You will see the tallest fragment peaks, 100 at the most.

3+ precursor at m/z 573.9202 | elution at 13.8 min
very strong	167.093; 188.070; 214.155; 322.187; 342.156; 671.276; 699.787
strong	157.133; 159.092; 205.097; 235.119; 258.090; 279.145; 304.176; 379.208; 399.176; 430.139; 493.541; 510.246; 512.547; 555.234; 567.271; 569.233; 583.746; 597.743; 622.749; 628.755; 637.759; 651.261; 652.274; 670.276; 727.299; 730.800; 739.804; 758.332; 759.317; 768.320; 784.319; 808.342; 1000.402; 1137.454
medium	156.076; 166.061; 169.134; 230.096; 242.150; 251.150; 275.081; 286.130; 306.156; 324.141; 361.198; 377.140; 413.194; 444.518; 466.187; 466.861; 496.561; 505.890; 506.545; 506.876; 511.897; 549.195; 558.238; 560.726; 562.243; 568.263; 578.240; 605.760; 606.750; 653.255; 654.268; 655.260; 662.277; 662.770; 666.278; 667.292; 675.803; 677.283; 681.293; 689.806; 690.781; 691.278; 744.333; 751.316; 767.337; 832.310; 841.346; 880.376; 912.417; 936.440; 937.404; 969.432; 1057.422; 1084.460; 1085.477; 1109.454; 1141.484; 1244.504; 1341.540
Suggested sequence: [+57.0215]-AIHPC[+57.0215]GDKNC[+57.0215]PAHW
Confidence: 0.55
Not ruled out: AIH[+57.0215]PC[+57.0215]GDKNC[+57.0215]PAHW, probability 0.05; something else, probability 0.40
Same sequence; the site is what is uncertain.
Measured neutral mass: 1718.739 Da
Labelled peaks, taking the likeliest candidate: 159.092 (imm. W); 205.097 (y1); 214.155 (a2); 242.150 (b2); 306.156 (int(PAH)); 342.156 (y2); 361.198 (b3-H2O); 379.208 (b3); 413.194 (y3); 430.139 (int(PC[+57.0215]GD)); 466.187 (int(C[+57.0215]PAH)); 493.541 (y12^3+); 510.246 (y4); 558.238 (int(PC[+57.0215]GDK)); 605.760 (b10^2+); 622.749 (y10^2+); 662.277 (y11-H2O^2+); 662.770 (y11-NH3^2+); 670.276 (y5); 671.276 (y11^2+); 681.293 (b12-NH3^2+); 689.806 (b12^2+); 730.800 (y12-H2O^2+); 739.804 (y12^2+); 758.332 (b13^2+); 784.319 (y6); 808.342 (b7); 912.417 (y7); 936.440 (b8); 1084.460 (y9); 1244.504 (y10); 1341.540 (y11)

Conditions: The biological source of the sample is Mus musculus. The sample: strain: HEK293T (expression host); material: purified recombinant ADAMTSL2-Myc-6xHis protein. Proteolysis: chymotrypsin. Fragmentation: HCD; instrument: Q Exactive.